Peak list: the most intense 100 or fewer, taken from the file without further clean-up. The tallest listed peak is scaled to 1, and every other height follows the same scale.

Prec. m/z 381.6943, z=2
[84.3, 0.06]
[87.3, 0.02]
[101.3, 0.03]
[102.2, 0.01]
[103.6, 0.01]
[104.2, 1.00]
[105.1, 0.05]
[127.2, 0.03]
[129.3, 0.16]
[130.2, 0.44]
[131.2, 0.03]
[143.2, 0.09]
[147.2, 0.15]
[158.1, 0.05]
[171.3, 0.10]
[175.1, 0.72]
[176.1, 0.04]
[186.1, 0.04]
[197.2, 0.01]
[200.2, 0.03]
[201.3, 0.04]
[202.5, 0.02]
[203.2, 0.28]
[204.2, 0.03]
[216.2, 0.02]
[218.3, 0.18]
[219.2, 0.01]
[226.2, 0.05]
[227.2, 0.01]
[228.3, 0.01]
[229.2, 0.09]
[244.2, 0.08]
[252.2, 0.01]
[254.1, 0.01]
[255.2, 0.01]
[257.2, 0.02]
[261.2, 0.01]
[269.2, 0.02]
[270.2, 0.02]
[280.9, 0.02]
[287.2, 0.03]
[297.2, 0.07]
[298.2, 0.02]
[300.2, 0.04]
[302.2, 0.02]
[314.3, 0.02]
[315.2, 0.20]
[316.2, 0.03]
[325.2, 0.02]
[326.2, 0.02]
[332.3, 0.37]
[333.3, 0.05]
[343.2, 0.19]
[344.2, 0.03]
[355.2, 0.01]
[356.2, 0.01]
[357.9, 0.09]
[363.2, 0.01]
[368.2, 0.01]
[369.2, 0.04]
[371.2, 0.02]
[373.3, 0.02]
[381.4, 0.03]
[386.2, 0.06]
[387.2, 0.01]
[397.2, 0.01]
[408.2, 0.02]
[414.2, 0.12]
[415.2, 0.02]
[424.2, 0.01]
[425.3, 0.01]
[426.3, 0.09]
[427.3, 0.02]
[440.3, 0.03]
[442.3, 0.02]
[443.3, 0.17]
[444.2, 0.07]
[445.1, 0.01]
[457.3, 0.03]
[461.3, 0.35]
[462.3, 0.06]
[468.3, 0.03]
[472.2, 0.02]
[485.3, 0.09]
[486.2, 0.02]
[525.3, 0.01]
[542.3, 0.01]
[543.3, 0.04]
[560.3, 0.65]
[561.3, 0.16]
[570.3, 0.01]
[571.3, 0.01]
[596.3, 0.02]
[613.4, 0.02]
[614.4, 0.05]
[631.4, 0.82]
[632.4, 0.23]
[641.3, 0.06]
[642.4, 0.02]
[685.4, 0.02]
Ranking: {"MAVENAK": "secure"}
Theoretical neutral mass: 761.3742 Da | Intensity explained: 59% | Bond coverage: 6 of 6 | From protein: 3-oxoacyl-[acyl-carrier-protein] synthase 2 (Ccel_0686, B8I7Q9) | Position in protein: 83-89 | Taxon: Ruminiclostridium cellulolyticum | Measured neutral mass: 761.374 Da
Identified fragments:
m/z 129.3: y1-18
m/z 130.2: y1-17
m/z 147.2: y1
m/z 175.1: a2
m/z 200.2: y2-18
m/z 201.3: y2-17
m/z 203.2: b2
m/z 218.3: y2
m/z 302.2: b3
m/z 315.2: y3-17
m/z 332.3: y3
m/z 443.3: y4-18
m/z 461.3: y4
m/z 462.3: y4 isotope
m/z 543.3: y5-17
m/z 560.3: y5
m/z 561.3: y5 isotope
m/z 613.4: y6-18
m/z 614.4: y6-17
m/z 631.4: y6
m/z 632.4: y6 isotope

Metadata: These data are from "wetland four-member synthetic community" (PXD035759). Sample conditions: organism: Ruminiclostridium cellulolyticum + Desulfovibrio vulgaris + Methanospirillum hungatei + Methanosaeta concilii; strain: H10 + Hildenborough + JF-1 + GP6; material: cells (quad-culture cell pellet); medium: modified VM medium with 10 g/L cellulose. The protein sample was treated with trypsin for digestion. Spectra from LTQ Orbitrap Elite, fragmentation method HCD. Fragment masses are of low resolution, good to about 0.5 m/z.